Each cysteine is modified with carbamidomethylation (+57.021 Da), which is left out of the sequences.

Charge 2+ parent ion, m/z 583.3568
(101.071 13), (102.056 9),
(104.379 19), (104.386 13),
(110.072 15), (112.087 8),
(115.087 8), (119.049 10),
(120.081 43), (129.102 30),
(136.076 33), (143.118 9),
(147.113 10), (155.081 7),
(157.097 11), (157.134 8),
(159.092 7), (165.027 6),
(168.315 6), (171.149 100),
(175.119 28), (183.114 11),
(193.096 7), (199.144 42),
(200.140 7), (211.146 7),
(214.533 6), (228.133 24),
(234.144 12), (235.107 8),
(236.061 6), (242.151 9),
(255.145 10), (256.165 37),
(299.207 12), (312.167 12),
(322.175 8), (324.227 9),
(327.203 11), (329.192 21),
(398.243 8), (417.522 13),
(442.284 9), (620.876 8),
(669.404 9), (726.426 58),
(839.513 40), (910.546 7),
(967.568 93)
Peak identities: 101.071 immonium Q, 112.087 immonium R-17, 129.102 int. VG-28, 155.081 int. GP, 157.097 int. VG, 171.149 a2, 175.119 y1, 199.144 b2, 200.140 int. QV-28, 228.133 int. QV, 242.151 int. GAL, 255.145 y2-17, 256.165 b3, 299.207 a4, 312.167 y3-17, 327.203 b4, 329.192 y3, 398.243 int. LGQV, 669.404 y6, 726.426 y7, 839.513 y8, 910.546 y9, 967.568 y10
Assignment: VVGALGQVLGPR (prob. 99%)
Modifications: none | Explained intensity: 67% | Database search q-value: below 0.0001 | From protein: Large ribosomal subunit protein uL1 (rplA, Q7WRE2) | Protein positions: 123-134 | Neutral mass: 1164.699 Da | Residues whose order the peaks leave open: Q7-L9, G10-P11

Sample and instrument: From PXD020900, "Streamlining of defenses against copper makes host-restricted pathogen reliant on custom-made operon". Source species: Bordetella bronchiseptica. Conditions of this sample: material: cells; medium: Stainer-Scholte medium. Proteolytic enzyme: trypsin. Measured on Q Exactive.